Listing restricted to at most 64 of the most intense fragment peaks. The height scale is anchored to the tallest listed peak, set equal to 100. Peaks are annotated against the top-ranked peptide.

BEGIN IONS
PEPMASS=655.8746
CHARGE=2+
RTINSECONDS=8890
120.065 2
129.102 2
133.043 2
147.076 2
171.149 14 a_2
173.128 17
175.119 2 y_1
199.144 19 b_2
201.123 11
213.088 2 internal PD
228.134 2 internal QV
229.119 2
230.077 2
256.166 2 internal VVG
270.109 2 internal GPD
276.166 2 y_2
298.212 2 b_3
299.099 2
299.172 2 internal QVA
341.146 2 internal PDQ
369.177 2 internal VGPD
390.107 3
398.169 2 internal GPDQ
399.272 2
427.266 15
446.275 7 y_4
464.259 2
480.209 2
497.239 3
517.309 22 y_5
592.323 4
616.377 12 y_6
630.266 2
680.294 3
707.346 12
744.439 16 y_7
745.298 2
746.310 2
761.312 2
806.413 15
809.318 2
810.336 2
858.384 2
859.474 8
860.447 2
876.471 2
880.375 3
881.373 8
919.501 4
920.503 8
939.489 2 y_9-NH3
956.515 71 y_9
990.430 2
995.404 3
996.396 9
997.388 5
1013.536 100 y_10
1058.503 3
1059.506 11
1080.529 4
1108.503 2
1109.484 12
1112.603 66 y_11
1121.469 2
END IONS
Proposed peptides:
  VVVGPDQVAGLTR [0.99]
Molecular formula: C57H99N17O18
Calculated mass: 1309.7354 Da
Precursor error: -0.6 ppm
Share of listed intensity explained: 63%
Bond coverage: 9 of 12
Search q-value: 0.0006
Termini: one end was not made by the enzyme
Residues the ladder does not order: P5-D6, G10-L11

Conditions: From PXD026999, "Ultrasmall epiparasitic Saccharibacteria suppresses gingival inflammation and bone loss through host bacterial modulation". Sample source (organism): Schaalia odontolytica. Conditions of this sample: material: cell wall; medium: brain heart infusion (BHI) broth; time: 24 h growth; extract: mutanolysin-released cell wall proteins. The protease used was trypsin. Tandem mass spectra were obtained on Orbitrap Fusion.